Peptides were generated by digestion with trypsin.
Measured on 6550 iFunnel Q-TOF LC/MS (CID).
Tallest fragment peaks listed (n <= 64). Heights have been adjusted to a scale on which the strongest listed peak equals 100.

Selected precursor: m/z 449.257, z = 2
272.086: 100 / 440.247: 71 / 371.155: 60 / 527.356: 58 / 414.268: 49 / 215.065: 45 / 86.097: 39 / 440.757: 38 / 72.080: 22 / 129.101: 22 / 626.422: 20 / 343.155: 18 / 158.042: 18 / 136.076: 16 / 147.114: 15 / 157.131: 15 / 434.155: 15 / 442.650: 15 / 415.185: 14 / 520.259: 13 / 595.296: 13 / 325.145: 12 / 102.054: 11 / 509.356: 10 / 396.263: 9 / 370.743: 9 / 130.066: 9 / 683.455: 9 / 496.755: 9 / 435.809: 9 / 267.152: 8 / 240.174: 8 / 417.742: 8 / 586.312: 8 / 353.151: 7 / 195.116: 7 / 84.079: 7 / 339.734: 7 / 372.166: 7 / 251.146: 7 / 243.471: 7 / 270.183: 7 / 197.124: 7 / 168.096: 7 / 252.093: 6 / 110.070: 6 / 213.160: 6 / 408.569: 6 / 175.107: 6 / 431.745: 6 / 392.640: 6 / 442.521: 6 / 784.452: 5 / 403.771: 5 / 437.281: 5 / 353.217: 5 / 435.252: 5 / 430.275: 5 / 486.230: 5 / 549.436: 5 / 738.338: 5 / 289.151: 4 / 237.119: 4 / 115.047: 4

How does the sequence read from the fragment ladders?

The neutral mass is 896.499 Da for the 2+ precursor at m/z 449.257.

Reading from the C-terminal end, the y series starts at water plus a proton (19.018):
y1 147.114: +128.096 = K
y? 414.268: +267.154 = a stretch that the mass alone does not identify
y? 527.356: +113.088 = L/I
y? 626.422: +99.066 = V
y? 683.455: +57.033 = G
Gap between the last y ion and the whole peptide (MH+): 214.05 = a stretch that the mass alone does not identify

b series, N-terminal residue first, counted from a proton (1.007):
b1 158.042: +157.035 = E with the terminal +27.99
b2 215.065: +57.023 = G
b3 272.086: +57.021 = G
b4 371.155: +99.069 = V

The steps fix (+27.99)-EGGVL{267.154}K, where a mass stands for residues that they leave open. L stands for leucine or isoleucine, which have the same mass.

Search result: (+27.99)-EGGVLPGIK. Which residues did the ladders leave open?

267.154: PGI, 267.158 by calculation
Total: 896.497 Da calculated, 896.499 Da from the precursor.

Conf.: 90%
Assigned peaks: 72.080 Imm-V; 86.097 Imm-L/I; 102.054 Imm-E; 129.101 y1-H2O; 147.114 y1; 158.042 b1; 213.160 internal VL; 215.065 b2; 270.183 internal GVL; 272.086 b3; 353.151 b4-H2O; 370.743 y8^2+; 371.155 b4; 414.268 y4; 440.247 precursor-H2O^2+; 527.356 y5; 626.422 y6; 683.455 y7